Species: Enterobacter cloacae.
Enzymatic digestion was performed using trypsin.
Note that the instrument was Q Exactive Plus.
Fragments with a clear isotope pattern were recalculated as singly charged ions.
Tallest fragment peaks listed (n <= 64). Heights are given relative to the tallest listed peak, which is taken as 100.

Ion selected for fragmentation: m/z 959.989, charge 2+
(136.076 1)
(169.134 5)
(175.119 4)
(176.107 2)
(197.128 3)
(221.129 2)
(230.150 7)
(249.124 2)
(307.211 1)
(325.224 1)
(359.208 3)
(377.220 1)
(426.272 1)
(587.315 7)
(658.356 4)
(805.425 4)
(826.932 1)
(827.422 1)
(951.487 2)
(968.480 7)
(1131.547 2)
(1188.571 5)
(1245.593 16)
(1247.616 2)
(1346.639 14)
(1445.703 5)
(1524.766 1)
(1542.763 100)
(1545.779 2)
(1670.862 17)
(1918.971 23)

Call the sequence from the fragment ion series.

For the precursor at m/z 959.989 in charge state 2+, the neutral mass is 1917.963 Da.

y series, read from the C-terminus, starting from water plus a proton (19.018):
y1 175.119: +156.101 = R
y ion 587.315: +412.196 = an open gap
y ion 658.356: +71.041 = A
y ion 805.425: +147.069 = F
y ion 968.480: +163.055 = Y
y ion 1131.547: +163.067 = Y
y ion 1188.571: +57.024 = G
y ion 1245.593: +57.022 = G
y ion 1346.639: +101.046 = T
y ion 1445.703: +99.064 = V
y ion 1542.763: +97.060 = P
y ion 1670.862: +128.099 = K
MH+ - last y ion: 248.11 = a gap (could be F + T, in either order)

The b series goes from the N-terminus, and its starting value is a proton (1.007):
b2 249.124: +248.117 = a gap (could be F + T, in either order)
b3 377.220: +128.096 = K
b ion 951.487: +574.267 = an open gap

Reading, N- to C-terminus: (248.117 Da)KPVTGGYYFA(412.196 Da)R (unresolved stretches are given as masses).

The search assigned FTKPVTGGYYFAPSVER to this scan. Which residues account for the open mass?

- FT: calculated 248.116, observed 248.117
- PSVE: calculated 412.196, observed 412.196
Calculated mass 1917.962 Da; observed 1917.963 Da.

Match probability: 99%
Peak labels: 136.076 is imm. Y | 169.134 is internal PV-CO | 175.119 is y1 | 197.128 is internal PV | 221.129 is a2 | 230.150 is internal TK | 249.124 is b2 | 325.224 is internal KPV | 359.208 is b3-H2O | 377.220 is b3 | 426.272 is internal TKPV | 587.315 is y5 | 658.356 is y6 | 805.425 is y7 | 826.932 is y15-H2O²⁺ | 827.422 is y15-NH3²⁺ | 951.487 is b9 | 968.480 is y8 | 1131.547 is y9 | 1188.571 is y10 | 1245.593 is y11 | 1346.639 is y12 | 1445.703 is y13 | 1524.766 is y14-H2O | 1542.763 is y14 | 1670.862 is y15 | 1918.971 is parent